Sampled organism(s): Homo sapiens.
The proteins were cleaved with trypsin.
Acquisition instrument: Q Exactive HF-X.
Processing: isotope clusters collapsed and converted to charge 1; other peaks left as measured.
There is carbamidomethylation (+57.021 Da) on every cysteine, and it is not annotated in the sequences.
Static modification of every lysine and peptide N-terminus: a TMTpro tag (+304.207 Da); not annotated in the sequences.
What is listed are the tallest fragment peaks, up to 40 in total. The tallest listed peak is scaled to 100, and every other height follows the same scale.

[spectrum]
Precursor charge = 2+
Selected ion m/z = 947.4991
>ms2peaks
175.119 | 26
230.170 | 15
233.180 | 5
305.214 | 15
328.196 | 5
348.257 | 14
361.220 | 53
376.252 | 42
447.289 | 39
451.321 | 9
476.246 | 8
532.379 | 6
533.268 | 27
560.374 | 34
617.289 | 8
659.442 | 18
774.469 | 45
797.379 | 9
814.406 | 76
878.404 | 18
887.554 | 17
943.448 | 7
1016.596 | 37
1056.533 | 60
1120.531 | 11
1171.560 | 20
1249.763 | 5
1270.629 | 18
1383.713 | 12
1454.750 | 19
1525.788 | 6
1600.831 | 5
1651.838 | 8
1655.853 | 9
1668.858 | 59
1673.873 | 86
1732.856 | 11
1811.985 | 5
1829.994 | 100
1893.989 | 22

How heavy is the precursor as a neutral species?
1892.984 Da, which is the difference m/z − 1.00728 multiplied by 2.

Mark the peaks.
814.406 → y8-CH4SO
1056.533 → y10-CH4SO
361.220 → y3
774.469 → b5
376.252 → b1
447.289 → b2
1016.596 → b7
560.374 → b3
175.119 → y1
1893.989 → p
1171.560 → y11-CH4SO
1454.750 → y14-CH4SO
659.442 → b4
1270.629 → y12-CH4SO
878.404 → y8
887.554 → b6
305.214 → tag ion
348.257 → a1
1383.713 → y13-CH4SO
1120.531 → y10
476.246 → y4
943.448 → y9-CH4SO
532.379 → a3

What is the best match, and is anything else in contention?
AALVDLEPGTM(ox)DSVR [98%]